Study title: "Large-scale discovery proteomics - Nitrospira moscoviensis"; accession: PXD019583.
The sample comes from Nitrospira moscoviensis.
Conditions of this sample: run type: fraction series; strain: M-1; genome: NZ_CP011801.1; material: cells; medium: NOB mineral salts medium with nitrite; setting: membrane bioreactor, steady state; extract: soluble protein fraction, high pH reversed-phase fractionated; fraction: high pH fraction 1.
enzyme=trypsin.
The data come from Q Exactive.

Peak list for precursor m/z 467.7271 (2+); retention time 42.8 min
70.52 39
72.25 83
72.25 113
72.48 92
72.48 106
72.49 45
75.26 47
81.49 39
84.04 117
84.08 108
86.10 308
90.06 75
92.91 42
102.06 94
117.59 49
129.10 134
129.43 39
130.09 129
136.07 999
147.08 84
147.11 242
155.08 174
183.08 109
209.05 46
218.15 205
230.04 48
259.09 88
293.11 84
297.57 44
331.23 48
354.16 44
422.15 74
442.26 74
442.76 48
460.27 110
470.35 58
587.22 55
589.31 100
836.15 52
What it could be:
1. (-17.03)-QAYEEIAK: 99%
Modified residues: cyclisation to pyroglutamate on the N-terminus
Formula: C42H63N9O15
Precursor mass error: -5.0 ppm
Backbone bonds with an ion: 6 of 7
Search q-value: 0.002
Protein match: DUF1318 domain-containing protein (NITMOv2_1007, A0A0K2G9B1)
Observed mass: 933.440 Da
Order taken from the database: Q1-A2
Annotated peaks:
70.52 39 ?
72.25 83 ?
72.25 113 ?
72.48 92 ?
72.48 106 ?
72.49 45 ?
75.26 47 ?
81.49 39 ?
84.04 117 a(1)
84.08 108 imm(K-NH3)
86.10 308 imm(L/I)
90.06 75 ?
92.91 42 ?
102.06 94 imm(E)
117.59 49 ?
129.10 134 y(1)-H2O
129.43 39 ?
130.09 129 y(1)-NH3
136.07 999 imm(Y)
147.08 84 ?
147.11 242 y(1)
155.08 174 a(2)
183.08 109 b(2)
209.05 46 ?
218.15 205 y(2)
230.04 48 ?
259.09 88 internal EE
293.11 84 internal YE
297.57 44 ?
331.23 48 y(3)
354.16 44 ?
422.15 74 internal YEE
442.26 74 y(4)-H2O
442.76 48 ?
460.27 110 y(4)
470.35 58 ?
587.22 55 ?
589.31 100 y(5)
836.15 52 ?